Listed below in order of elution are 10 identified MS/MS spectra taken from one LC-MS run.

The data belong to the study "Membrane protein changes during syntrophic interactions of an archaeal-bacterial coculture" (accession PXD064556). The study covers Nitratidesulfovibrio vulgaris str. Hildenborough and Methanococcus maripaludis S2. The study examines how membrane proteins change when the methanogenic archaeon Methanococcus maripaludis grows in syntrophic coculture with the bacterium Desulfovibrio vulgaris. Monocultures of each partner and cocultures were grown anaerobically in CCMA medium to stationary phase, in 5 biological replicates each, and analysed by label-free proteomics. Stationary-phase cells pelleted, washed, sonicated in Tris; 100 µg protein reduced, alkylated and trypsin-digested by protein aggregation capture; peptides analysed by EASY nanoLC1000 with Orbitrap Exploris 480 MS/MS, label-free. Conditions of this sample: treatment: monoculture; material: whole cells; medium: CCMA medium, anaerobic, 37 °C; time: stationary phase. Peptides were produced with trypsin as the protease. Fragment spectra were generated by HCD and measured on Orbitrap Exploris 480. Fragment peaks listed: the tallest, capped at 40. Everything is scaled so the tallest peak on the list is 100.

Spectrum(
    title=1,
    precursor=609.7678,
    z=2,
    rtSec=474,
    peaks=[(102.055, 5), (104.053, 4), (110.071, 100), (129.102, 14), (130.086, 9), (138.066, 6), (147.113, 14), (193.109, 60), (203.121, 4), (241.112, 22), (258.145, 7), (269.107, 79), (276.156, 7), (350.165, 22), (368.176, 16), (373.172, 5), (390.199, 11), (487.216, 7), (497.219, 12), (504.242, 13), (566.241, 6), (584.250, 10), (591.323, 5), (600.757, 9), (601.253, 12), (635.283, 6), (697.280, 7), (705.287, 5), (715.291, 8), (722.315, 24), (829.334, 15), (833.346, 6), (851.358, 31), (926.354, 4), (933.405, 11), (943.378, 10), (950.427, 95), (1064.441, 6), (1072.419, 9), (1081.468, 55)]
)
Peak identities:
y1 147.11
y2 276.16
y3 390.20
y4 504.24
y5 635.28
y6 722.32
y7 851.36
y8 950.43
y9 1081.47
b2 269.11
b3 368.18
b4 497.22
b5 584.25
b6 715.29
b7 829.33
b8 943.38
b9 1072.42
y1-H2O 129.10
y1-NH3 130.09
y2-H2O 258.15
y3-NH3 373.17
y4-NH3 487.22
y6-NH3 705.29
y7-H2O 833.35
y8-NH3 933.41
y9-NH3 1064.44
b3-H2O 350.17
b5-H2O 566.24
b6-H2O 697.28
b8-NH3 926.35
a2 241.11
p-H2O^2 600.76
p-NH3^2 601.25
immonium E 102.06
immonium M 104.05
immonium H 110.07
Rank 1: HMVESMNNEK
ID confidence: confident, 99%
Share of listed intensity explained: 90%

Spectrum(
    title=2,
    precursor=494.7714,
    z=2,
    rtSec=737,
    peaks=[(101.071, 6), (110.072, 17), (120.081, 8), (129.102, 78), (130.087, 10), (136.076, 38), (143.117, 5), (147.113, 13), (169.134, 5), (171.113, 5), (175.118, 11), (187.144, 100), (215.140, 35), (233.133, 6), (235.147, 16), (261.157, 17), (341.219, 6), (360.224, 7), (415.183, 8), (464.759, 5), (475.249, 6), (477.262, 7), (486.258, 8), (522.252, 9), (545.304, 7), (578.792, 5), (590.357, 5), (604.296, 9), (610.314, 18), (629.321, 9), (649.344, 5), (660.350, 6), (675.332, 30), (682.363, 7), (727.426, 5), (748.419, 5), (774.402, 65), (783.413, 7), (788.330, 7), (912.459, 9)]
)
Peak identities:
y1 147.11
y2 261.16
y3 360.22
y4 475.25
y5 604.30
y6 675.33
y7 774.40
b2 215.14
b6 629.32
y1-H2O 129.10
y1-NH3 130.09
a2 187.14
p-NH3^2 486.26
int VA-CO 143.12
int VA 171.11
int VAED 415.18
Rank 1: TIVAEDVNK
ID confidence: confident, 99%
Share of listed intensity explained: 65%
Probable second peptide in the scan: VKTLMETHEQIR/3 at m/z 495.60, with y1 175.12, y4 545.30, y5 682.36, y6 783.41, y7 912.46

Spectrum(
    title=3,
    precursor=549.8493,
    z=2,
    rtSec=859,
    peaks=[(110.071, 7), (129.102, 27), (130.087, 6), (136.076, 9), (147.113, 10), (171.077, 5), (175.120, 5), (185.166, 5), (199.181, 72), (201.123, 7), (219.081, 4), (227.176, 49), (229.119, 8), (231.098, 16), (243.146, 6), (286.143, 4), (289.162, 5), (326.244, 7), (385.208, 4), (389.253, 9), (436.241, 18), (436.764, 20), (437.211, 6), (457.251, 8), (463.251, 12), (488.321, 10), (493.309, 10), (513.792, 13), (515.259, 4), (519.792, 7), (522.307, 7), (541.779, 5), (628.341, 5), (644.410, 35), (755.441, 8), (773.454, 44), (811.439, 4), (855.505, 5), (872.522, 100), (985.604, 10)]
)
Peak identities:
y1 147.11
y3 389.25
y4 488.32
y6 644.41
y7 773.45
y8 872.52
y8^2 436.76
y9 985.60
y9^2 493.31
b2 227.18
b3 326.24
y1-H2O 129.10
y1-NH3 130.09
y7-H2O 755.44
a2 199.18
int VE-CO 201.12
int VE 229.12
int NK 243.15
int VEG 286.14
int VEGV 385.21
Rank 1: IIVEGVVNKK
ID confidence: confident, 99%
Share of listed intensity explained: 75%

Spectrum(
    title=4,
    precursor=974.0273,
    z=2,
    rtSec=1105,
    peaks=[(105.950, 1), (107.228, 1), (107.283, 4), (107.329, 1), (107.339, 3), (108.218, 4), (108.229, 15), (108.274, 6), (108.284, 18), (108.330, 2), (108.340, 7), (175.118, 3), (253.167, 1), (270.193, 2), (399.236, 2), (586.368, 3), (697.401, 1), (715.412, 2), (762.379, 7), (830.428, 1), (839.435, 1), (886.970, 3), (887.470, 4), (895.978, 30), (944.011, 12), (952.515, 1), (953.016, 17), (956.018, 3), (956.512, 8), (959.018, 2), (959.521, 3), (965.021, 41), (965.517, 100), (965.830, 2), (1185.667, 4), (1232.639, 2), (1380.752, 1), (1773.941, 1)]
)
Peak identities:
y1 175.12
y5 586.37
y6 715.41
y11 1185.67
y15^2 839.44
b2 270.19
b3 399.24
b6 762.38
b11 1232.64
b16^2 886.97
y6-H2O 697.40
y15-H2O^2 830.43
b2-NH3 253.17
p-H2O^2 965.02
p-NH3^2 965.52
b16^2 13C 887.47
Rank 1: LREYAEGISGREQLAVR
ID confidence: fairly confident, 90%
Share of listed intensity explained: 56%

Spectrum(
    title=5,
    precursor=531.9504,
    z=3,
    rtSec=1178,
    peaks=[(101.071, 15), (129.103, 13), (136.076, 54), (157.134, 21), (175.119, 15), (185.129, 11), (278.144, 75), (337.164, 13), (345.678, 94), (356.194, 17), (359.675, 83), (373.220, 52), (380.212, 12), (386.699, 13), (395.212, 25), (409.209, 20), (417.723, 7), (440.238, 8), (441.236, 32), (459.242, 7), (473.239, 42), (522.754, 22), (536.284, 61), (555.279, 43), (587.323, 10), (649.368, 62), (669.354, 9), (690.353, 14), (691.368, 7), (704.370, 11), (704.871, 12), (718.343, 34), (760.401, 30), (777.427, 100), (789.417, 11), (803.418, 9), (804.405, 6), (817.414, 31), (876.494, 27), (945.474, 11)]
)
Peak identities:
y1 175.12
y3 373.22
y4 536.28
y5 649.37
y6 777.43
y7 876.49
b3 441.24
b4 555.28
b4^2 278.14
b5 718.34
b5^2 359.68
b6 817.41
b6^2 409.21
b7 945.47
b7^2 473.24
y3-NH3 356.19
y6-NH3 760.40
y6-H2O^2 380.21
a5 690.35
a6 789.42
immonium Q 101.07
immonium Y 136.08
Rank 1: RFHNYVQLYPTR
ID confidence: confident, 99%
Share of listed intensity explained: 74%

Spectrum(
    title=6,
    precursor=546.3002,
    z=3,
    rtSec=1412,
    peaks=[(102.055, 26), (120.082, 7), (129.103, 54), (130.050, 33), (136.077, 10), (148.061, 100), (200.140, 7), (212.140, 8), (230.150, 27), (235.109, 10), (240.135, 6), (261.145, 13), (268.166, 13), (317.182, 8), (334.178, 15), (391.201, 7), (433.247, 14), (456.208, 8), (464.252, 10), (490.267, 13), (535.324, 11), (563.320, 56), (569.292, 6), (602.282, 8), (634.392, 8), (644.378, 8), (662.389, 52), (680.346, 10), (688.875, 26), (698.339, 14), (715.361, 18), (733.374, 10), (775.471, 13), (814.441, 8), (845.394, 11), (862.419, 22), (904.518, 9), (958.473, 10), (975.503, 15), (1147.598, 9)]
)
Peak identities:
y1 148.06
y2 261.15
y6 733.37
y7 862.42
y8 975.50
b2 230.15
b3 317.18
b4 464.25
b5 563.32
b6 662.39
b7 775.47
b8 904.52
b12^2 688.88
y1-H2O 130.05
y6-H2O 715.36
y7-NH3 845.39
y8-NH3 958.47
b2-H2O 212.14
b6-H2O 644.38
a5 535.32
a6 634.39
int SF 235.11
int SFV 334.18
int SFVV 433.25
immonium E 102.06
immonium F 120.08
Rank 1: TKSFVVIEKTENLE
ID confidence: confident, 99%
Share of listed intensity explained: 76%

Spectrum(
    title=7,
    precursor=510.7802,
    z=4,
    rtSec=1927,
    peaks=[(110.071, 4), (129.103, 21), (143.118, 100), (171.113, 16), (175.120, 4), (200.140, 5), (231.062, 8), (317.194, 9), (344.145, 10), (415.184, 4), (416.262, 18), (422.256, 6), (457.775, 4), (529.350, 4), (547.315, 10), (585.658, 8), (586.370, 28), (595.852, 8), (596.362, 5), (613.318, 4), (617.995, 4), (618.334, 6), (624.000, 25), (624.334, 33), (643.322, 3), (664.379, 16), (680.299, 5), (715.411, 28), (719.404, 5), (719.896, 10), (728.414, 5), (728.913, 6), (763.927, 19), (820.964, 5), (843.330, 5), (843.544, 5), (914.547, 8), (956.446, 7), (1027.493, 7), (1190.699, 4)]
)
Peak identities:
y1 175.12
y3 317.19
y4 416.26
y5 529.35
y6 586.37
y7 715.41
y8^2 422.26
y9 914.55
y9^2 457.78
y11 1190.70
y11^2 595.85
y12^2 664.38
y13^2 728.41
y14^2 763.93
y15^3 547.32
y16^3 585.66
y17^3 624.00
b2 171.11
y13-H2O^2 719.40
y13-NH3^2 719.90
a2 143.12
int AK 200.14
int DD 231.06
int IDD 344.15
int DDLA 415.18
immonium H 110.07
y17^3 13C 624.33
y13^2 13C 728.91
Rank 1: GIDDLAQHYLAKEGIVAAR
ID confidence: confident, 99%
Share of listed intensity explained: 84%

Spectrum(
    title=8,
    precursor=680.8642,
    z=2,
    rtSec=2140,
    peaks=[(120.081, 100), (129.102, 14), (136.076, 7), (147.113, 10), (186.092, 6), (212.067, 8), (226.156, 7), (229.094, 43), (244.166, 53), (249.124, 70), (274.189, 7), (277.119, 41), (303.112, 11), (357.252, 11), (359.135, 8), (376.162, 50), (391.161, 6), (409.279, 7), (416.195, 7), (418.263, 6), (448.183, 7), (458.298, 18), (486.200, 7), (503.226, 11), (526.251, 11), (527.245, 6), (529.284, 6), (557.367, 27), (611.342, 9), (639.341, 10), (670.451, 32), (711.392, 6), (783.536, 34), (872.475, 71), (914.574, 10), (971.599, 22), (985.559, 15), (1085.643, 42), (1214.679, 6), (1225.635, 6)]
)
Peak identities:
y1 147.11
y4 418.26
y8 872.48
y9 985.56
b2 229.09
b3 376.16
y1-H2O 129.10
b2-NH3 212.07
b3-NH3 359.14
int PELDA 526.25
int PELDAI 639.34
immonium F 120.08
Rank 1: NNFLPELDAISK
ID confidence: fairly confident, 90%
Share of listed intensity explained: 42%
Probable second peptide in the scan: FENGMLIVTLPK/2 at m/z 681.38, with y2 244.17, b2 277.12, y3 357.25, b3 391.16, b4 448.18, y4 458.30, y5 557.37, y6 670.45, y7 783.54, y8 914.57, y9 971.60, y10 1085.64, y11 1214.68

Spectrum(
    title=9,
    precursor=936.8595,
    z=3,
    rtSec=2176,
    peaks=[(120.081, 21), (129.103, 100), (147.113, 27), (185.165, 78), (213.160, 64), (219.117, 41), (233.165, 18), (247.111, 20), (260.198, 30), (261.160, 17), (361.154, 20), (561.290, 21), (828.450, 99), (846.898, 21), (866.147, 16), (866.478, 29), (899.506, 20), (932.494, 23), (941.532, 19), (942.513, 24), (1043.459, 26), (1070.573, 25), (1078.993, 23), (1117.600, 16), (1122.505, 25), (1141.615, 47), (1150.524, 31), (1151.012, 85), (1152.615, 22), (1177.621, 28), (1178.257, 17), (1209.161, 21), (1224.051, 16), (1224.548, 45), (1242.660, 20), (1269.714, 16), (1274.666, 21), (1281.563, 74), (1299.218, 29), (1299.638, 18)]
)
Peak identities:
y1 147.11
y2 260.20
y5 561.29
y8 828.45
y9 941.53
y10 1070.57
y11 1141.62
y12 1269.71
y24^3 866.15
b2 213.16
y1-H2O 129.10
b23-NH3^2 1209.16
a2 185.17
y24^3 13C 866.48
Rank 1: IVLETEKLLNSDALKAEIPAVGEDIK
ID confidence: fairly confident, 90%
Share of listed intensity explained: 45%

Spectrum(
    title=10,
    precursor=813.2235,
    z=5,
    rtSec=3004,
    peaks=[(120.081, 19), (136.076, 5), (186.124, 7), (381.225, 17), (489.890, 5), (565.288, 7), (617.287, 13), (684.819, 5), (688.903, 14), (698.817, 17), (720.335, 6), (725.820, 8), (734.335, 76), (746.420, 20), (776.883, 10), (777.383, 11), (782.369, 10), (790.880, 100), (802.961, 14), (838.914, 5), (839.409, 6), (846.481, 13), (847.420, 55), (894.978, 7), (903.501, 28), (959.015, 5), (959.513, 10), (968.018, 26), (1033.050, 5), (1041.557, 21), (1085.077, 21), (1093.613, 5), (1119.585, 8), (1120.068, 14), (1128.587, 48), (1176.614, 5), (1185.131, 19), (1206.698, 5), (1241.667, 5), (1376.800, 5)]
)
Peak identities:
y3 381.23
y9 1093.61
y10 1206.70
y12 1376.80
y12^2 688.90
y13^2 746.42
y14^2 802.96
y15^2 846.48
y16^2 903.50
y17^2 968.02
y18^2 1041.56
y19^2 1085.08
y20^2 1128.59
y21^2 1185.13
y22^2 1241.67
b11^2 617.29
b12^2 698.82
b13^2 734.34
b13^3 489.89
b14^2 790.88
b15^2 847.42
b15^3 565.29
y16-NH3^2 894.98
y17-H2O^2 959.02
y17-NH3^2 959.51
y18-NH3^2 1033.05
y20-H2O^2 1119.59
y20-NH3^2 1120.07
y21-NH3^2 1176.61
b13-NH3^2 725.82
b14-NH3^2 782.37
b15-NH3^2 838.91
a2 186.12
immonium F 120.08
immonium Y 136.08
b15-NH3^2 13C 839.41
Rank 1: NVKHPNNNAEDYALIISSFENSIDGIIEVNRLTPHK
ID confidence: fairly confident, 90%
Share of listed intensity explained: 95%